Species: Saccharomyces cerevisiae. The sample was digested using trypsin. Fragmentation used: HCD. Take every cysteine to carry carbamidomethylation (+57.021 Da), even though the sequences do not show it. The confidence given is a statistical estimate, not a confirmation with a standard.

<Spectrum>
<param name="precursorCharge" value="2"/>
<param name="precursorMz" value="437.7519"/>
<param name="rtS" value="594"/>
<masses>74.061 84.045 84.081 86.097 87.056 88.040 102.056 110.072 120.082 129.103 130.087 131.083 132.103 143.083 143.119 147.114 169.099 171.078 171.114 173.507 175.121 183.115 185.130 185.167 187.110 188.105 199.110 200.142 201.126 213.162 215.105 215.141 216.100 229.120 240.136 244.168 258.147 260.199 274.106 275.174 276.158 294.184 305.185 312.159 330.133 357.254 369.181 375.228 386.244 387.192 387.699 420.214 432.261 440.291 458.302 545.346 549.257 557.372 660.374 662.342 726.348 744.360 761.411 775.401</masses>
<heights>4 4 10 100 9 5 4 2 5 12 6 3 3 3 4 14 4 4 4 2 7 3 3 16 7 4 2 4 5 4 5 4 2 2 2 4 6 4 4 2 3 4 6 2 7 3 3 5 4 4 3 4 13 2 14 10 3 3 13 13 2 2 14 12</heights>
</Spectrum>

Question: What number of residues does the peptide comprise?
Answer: Number of residues: 8.

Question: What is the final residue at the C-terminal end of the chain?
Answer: K, that is, lysine.

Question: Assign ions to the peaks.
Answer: 147.114 (y1+), 276.158 (y2+), 375.228 (y3+), 761.411 (y7+), 171.114 (b2+), 387.192 (b4+), 129.103 (y1-H2O+), 130.087 (y1-NH3+), 369.181 (b4-H2O+), 143.119 (a2+), 258.147 (a3+), 274.106 (internal GDT), 74.061 (immonium T), 84.045 (immonium E-H2O), 84.081 (immonium K-NH3), 86.097 (immonium L/I), 88.040 (immonium D), 102.056 (immonium E)

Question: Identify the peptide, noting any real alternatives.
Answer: IGDTIVEK - 0.95
Another precursor seems to contribute: VDDISVAR (2+, m/z 437.74): 175.121 (y1+), 215.105 (b2+), 330.133 (b3+), 432.261 (y4+), 545.346 (y5+), 660.374 (y6+), 775.401 (y7+)